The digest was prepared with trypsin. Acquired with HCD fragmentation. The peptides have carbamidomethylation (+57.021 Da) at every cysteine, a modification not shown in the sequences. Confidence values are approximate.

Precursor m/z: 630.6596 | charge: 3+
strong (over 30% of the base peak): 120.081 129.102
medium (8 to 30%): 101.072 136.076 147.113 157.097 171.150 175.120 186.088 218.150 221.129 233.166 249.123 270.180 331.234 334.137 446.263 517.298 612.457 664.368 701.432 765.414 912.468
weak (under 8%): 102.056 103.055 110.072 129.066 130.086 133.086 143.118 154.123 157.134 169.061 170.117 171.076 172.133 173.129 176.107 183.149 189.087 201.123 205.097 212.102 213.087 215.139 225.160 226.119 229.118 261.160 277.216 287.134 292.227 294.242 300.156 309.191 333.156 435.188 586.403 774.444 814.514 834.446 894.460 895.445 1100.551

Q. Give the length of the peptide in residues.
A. It has 18 residues.

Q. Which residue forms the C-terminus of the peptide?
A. Lysine [K].

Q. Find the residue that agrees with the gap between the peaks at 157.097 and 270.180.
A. The peaks are 113.083 apart, matching leucine or isoleucine (L/I) with residue mass 113.084.

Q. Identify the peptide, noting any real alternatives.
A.
1) GVIFGQTSSTFTFADLAK (secure, 99%)

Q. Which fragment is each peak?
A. 147.113 [y1]; 218.150 [y2]; 331.234 [y3]; 446.263 [y4]; 517.298 [y5]; 664.368 [y6]; 765.414 [y7]; 912.468 [y8]; 1100.551 [y10]; 157.097 [b2]; 270.180 [b3]; 130.086 [y1-NH3]; 201.123 [y2-NH3]; 894.460 [y8-H2O]; 895.445 [y8-NH3]; 129.102 [a2]; 171.076 [int TS-H2O]; 186.088 [int GQ]; 189.087 [int TS]; 205.097 [int FG]; 221.129 [int TF-CO]; 229.118 [int DL]; 233.166 [int IF-CO]; 249.123 [int TF]; 261.160 [int IF]; 287.134 [int GQT]; 300.156 [int ADL]; 333.156 [int FGQ]; 334.137 [int FAD]; 435.188 [int TFAD]; 101.072 [imm. Q]; 120.081 [imm. F]

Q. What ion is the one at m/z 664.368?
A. m/z 664.368 = y6; the last 6 residues (FADLAK), charge 1+.

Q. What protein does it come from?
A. E3 SUMO-protein ligase RanBP2 (RANBP2, P49792), residues 1935 to 1952.